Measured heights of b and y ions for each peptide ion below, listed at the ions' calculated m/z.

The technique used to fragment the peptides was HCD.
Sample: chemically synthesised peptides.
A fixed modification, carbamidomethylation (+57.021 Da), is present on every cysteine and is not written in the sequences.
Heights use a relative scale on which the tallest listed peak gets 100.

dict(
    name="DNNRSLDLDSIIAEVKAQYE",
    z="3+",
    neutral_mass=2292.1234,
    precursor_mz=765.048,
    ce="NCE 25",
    mz=[148.060, 311.124, 500.221, 522.241, 525.777, 565.757, 622.299, 638.314, 678.841, 700.337, 714.360, 737.383, 778.881, 828.415, 866.425, 927.981, 928.448, 937.463, 992.011, 1043.475, 1050.547, 1073.542, 1130.507, 1243.591],
    intensity=[56, 60, 5, 11, 15, 41, 36, 30, 45, 7, 29, 57, 15, 9, 51, 17, 11, 100, 85, 7, 44, 20, 22, 33],
    assignment=["y1", "y2", "b4", "b9(2+)", "y9(2+)", "b10(2+)", "b11(2+)", "y5", "b12(2+)", "b6", "b13(2+)", "y6", "b14(2+)", "b15(2+)", "y7", "b17(2+)", "b8", "y8", "b18(2+)", "b9", "y9", "b19(2+)", "b10", "b11"]
)

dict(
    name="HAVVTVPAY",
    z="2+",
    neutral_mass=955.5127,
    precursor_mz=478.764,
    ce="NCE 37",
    mz=[182.081, 209.103, 253.118, 308.172, 350.171, 407.240, 449.239, 508.288, 607.356],
    intensity=[59, 100, 35, 77, 46, 42, 1, 55, 33],
    assignment=["y1", "b2", "y2", "b3", "y3", "b4", "y4", "b5", "b6"]
)

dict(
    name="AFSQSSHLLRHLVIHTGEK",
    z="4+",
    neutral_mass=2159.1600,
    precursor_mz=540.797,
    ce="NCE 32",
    mz=[147.113, 219.113, 286.145, 333.177, 434.225, 448.764, 518.307, 547.318, 571.283, 576.322, 576.329, 619.015, 632.831, 648.025, 651.886, 684.367, 697.048, 708.428, 776.957, 783.436, 820.473, 863.979, 863.989, 896.520, 1033.579],
    intensity=[18, 15, 3, 12, 14, 4, 3, 8, 15, 23, 23, 5, 3, 100, 3, 20, 14, 8, 15, 22, 15, 41, 41, 13, 3],
    assignment=["y1", "b2", "y5(2+)", "y3", "y4", "y8(2+)", "y13(3+)", "y14(3+)", "y5", "b15(3+)", "y15(3+)", "y16(3+)", "b11(2+)", "y17(3+)", "y11(2+)", "y6", "y18(3+)", "y12(2+)", "y13(2+)", "y7", "y14(2+)", "b15(2+)", "y15(2+)", "y8", "y9"]
)